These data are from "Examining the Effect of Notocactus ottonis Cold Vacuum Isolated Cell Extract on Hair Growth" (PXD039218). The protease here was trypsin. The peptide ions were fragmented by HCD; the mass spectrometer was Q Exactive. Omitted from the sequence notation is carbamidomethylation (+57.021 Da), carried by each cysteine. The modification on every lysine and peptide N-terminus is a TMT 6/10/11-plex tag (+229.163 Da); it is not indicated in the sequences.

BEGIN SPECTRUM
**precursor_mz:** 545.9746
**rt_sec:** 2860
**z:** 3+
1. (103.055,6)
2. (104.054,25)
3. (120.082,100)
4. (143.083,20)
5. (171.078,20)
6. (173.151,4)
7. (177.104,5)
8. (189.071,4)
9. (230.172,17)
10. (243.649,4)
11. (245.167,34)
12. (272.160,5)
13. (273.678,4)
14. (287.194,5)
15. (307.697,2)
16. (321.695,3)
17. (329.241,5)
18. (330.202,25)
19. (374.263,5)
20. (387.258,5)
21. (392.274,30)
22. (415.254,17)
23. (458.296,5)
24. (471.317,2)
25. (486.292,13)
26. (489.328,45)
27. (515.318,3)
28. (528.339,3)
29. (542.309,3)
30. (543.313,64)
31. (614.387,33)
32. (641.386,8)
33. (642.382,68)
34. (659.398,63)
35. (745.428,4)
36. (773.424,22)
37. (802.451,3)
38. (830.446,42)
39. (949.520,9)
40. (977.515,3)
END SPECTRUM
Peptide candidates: {"GQAGVMGFP(ox)GP(ox)K": "90%"}
Elemental formula: C67[13C]8H120N16[15N]2O20S
Precursor mass error: +10.0 ppm
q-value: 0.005
Source protein: Collagen alpha-1(I) chain (Col1a1, P11087)
Location: 564-575
Observed mass: 1634.902 Da
Ions assigned:
  104.054 imm(M)
  120.082 imm(F)
  143.083 int P(ox)G-CO
  171.078 int P(ox)G
  189.071 int MG
  230.172 intact tag
  245.167 y2²⁺
  273.678 y3²⁺
  287.194 b1
  330.202 y4²⁺
  387.258 a2
  415.254 b2
  458.296 a3
  471.317 y2-H2O
  486.292 b3
  489.328 y2
  515.318 a4
  528.339 y3-H2O
  543.313 b4
  614.387 a5
  641.386 y4-H2O
  642.382 b5
  659.398 y4
  745.428 a6
  773.424 b6
  802.451 a7
  830.446 b7
  949.520 a8
  977.515 b8